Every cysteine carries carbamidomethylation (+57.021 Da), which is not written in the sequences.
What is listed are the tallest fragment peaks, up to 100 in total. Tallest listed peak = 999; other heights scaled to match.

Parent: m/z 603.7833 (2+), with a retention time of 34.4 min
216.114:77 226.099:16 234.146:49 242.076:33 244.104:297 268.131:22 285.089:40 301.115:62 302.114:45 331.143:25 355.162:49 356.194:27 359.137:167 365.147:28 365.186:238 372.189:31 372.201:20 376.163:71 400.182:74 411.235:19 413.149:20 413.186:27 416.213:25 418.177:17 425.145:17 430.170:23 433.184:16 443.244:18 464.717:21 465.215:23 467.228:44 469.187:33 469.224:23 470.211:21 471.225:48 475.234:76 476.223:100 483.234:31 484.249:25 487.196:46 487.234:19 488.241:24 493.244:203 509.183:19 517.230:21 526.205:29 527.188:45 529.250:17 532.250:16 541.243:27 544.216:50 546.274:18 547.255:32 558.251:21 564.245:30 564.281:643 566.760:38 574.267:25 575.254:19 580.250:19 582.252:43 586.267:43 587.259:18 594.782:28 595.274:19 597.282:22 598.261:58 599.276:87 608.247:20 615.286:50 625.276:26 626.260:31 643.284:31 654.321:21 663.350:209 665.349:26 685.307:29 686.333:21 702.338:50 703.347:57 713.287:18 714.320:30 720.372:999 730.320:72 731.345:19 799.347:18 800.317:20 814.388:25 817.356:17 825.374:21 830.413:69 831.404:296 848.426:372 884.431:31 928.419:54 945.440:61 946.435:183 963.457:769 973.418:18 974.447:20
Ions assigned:
  216.114 a2+
  226.099 b2-H2O+
  234.146 y2+
  301.115 int DQG
  302.114 int WD
  331.143 a3+
  356.194 int QGVA
  359.137 b3+
  365.186 y3+
  400.182 int DQGV
  418.177 int AQMS
  430.170 int WDQ
  469.187 b4-H2O+
  475.234 y4-H2O+
  487.196 b4+
  493.244 y4+
  526.205 b5-H2O+
  527.188 b5-NH3+
  544.216 b5+
  546.274 y5-H2O+
  547.255 y5-NH3+
  564.281 y5+
  566.760 y10-NH3++
  594.782 p-H2O++
  595.274 p-NH3++
  615.286 a6+
  625.276 b6-H2O+
  626.260 b6-NH3+
  643.284 b6+
  663.350 y6+
  703.347 y7-NH3+
  714.320 b7+
  720.372 y7+
  830.413 y8-H2O+
  831.404 y8-NH3+
  848.426 y8+
  945.440 y9-H2O+
  946.435 y9-NH3+
  963.457 y9+
  973.418 b9+
Leading candidate: GWDQGVAQMSK, high, 99%
Modified residues: none | Monoisotopic mass: 1205.5499 Da | Precursor error: +1.8 ppm | Bond coverage: 8 of 10 | Order not shown by the fragments: G1-W2, S10-K11

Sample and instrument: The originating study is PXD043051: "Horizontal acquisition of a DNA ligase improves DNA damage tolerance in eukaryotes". This one is from Adineta vaga. Sample conditions: material: whole animal soluble protein extract. The proteins had been digested by trypsin. Recorded on timsTOF Pro.